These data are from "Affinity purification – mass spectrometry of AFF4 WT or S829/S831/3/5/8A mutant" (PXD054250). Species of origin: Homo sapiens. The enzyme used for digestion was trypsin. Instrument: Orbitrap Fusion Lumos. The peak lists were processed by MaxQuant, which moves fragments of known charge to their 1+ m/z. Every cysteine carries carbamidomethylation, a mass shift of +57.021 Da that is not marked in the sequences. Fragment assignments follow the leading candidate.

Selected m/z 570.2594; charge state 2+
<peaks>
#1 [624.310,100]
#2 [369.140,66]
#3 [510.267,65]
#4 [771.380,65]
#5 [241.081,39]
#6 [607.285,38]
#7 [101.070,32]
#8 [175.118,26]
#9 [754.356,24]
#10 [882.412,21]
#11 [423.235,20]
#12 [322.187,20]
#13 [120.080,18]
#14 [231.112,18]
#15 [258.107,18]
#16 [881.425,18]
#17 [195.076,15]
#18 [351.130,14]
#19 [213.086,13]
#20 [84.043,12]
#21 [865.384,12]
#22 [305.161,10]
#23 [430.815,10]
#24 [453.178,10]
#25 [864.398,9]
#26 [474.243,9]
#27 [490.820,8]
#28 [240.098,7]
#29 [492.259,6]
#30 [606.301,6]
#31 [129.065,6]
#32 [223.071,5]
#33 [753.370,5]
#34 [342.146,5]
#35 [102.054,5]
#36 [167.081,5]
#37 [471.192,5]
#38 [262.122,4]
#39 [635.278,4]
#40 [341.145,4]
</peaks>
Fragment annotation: 84.043: immonium E-H2O | 101.070: immonium Q | 102.054: a1 | 120.080: immonium F | 175.118: y1 | 213.086: a2 | 223.071: b2-H2O | 240.098: int. E(-h2o)Q | 241.081: b2 | 305.161: y2-NH3 | 322.187: y2 | 341.145: a3 | 351.130: b3-H2O | 369.140: b3 | 423.235: y3 | 492.259: y4-H2O | 510.267: y4 | 606.301: y5-H2O | 607.285: y5-NH3 | 624.310: y5 | 753.370: y6-H2O | 754.356: y6-NH3 | 771.380: y6 | 881.425: y7-H2O | 882.412: y7-NH3
Best hit: EE(-h2o)QFNSTFR
Assignment confidence: tentative, 45%
Other contenders: E(-h2o)EQFNSTFR, tentative, 45%
Source protein: Immunoglobulin heavy constant gamma 2 (IGHG2, P01859)